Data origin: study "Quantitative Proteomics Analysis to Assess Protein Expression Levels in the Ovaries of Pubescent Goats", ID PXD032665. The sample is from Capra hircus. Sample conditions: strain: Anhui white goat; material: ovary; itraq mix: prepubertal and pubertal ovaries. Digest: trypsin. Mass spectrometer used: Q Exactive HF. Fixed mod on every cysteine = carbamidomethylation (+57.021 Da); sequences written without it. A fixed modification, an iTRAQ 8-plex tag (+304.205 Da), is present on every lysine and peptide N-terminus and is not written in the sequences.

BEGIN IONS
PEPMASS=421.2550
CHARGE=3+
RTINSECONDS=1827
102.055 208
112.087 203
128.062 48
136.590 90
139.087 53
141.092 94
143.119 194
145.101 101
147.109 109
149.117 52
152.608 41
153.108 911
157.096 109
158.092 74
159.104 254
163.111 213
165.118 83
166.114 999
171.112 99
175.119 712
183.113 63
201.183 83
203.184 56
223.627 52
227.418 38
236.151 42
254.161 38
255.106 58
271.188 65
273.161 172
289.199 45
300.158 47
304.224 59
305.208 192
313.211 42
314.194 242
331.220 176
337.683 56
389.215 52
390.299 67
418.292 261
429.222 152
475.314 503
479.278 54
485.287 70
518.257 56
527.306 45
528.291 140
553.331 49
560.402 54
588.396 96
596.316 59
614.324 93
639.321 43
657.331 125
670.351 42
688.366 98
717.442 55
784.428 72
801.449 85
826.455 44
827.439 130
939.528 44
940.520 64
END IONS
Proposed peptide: IGLEVDRR
Confidence: near certain
Lower-ranked matches: none found
Mods: only the fixed ones | Error: -2.0 ppm | Intensity explained: 56% | Bonds covered: 7 of 7 | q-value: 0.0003 | Neutral mass: 1260.743 Da
Peak annotations: 175.119 y1; 331.220 y2; 166.114 y2(2+); 223.627 y3(2+); 273.161 y4(2+); 337.683 y5(2+); 418.292 b1; 475.314 b2; 588.396 b3; 717.442 b4; 158.092 y1-NH3; 313.211 y2-H2O; 314.194 y2-NH3; 429.222 y3-NH3; 527.306 y4-H2O; 528.291 y4-NH3; 657.331 y5-NH3; 826.455 y7-H2O; 827.439 y7-NH3; 390.299 a1; 560.402 a3; 143.119 int. GL-CO; 171.112 int. GL; 102.055 imm(E); 112.087 imm(R-NH3)